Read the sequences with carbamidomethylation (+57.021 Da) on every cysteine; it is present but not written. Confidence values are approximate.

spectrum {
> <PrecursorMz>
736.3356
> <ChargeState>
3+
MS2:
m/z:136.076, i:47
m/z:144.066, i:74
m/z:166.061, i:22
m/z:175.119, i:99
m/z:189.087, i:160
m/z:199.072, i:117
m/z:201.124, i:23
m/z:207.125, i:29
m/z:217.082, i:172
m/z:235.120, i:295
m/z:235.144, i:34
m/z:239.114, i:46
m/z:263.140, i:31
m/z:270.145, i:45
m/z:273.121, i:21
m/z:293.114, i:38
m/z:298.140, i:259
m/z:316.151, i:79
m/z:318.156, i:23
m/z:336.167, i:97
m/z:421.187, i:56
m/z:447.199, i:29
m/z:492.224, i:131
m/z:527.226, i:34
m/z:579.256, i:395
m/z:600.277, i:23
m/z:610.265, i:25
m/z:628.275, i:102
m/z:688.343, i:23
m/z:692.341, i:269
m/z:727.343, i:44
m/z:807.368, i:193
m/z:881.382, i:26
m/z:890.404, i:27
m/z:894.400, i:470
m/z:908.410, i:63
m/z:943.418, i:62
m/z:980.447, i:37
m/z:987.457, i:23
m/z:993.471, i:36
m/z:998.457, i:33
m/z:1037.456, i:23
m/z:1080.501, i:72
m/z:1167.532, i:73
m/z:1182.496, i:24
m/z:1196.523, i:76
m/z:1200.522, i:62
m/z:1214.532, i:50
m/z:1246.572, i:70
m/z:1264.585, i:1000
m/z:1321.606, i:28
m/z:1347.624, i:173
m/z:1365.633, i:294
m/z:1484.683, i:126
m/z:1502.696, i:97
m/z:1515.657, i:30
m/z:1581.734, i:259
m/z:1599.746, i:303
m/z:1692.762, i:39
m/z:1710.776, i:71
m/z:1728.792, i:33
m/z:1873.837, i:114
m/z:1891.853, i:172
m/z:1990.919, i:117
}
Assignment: DTVYEPHTPSSVSDLSAMDR - 99%
Molecular formula: C92H143N25O36S | Explained intensity: 89% | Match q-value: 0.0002 | From protein: Valine--tRNA ligase (LOC113491923, A0A7E5V9I1) | Residues: 745-764 | Taxon: Trichoplusia ni
Ions assigned: y12 (1264.59); y8 (894.40); y5 (579.26); y15 (1599.75); int. PH (235.12); y13 (1365.63); y6 (692.34); y15-H2O (1581.73); b3-H2O (298.14); y7 (807.37); y13-H2O (1347.62); y17 (1891.85); b2 (217.08); a2 (189.09); y4 (492.22); y14-H2O (1484.68); y18 (1990.92); b2-H2O (199.07); y17-H2O (1873.84); y1 (175.12); y14 (1502.70); int. PHT (336.17); b3 (316.15); b11-H2O (1196.52); y11 (1167.53); y10 (1080.50); y16-H2O (1710.78); y12-H2O (1246.57); b8 (943.42); y3 (421.19); b11 (1214.53); imm(Y) (136.08); int. HT (239.11); int. YE (293.11); y9 (993.47); int. VY-CO (235.14); int. YEPH (527.23); y16 (1728.79); int. VY (263.14); b14 (1515.66); int. PH-CO (207.13); int. TV (201.12); int. PHT-H2O (318.16); y18-NH3^2+ (987.46); y2-NH3 (273.12)

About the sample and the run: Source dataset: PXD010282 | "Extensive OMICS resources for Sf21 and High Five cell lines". Species in the dataset: Spodoptera frugiperda and Trichoplusia ni. Conditions of this sample: strain: High Five; material: cells; extract: tryptic peptides, high pH reversed-phase prefractionated; method: MaxQuant Andromeda peak list, HCD FTMS. Peptides were generated by digestion with trypsin. Fragment m/z values are singly charged equivalents where a charge could be assigned, and as recorded otherwise.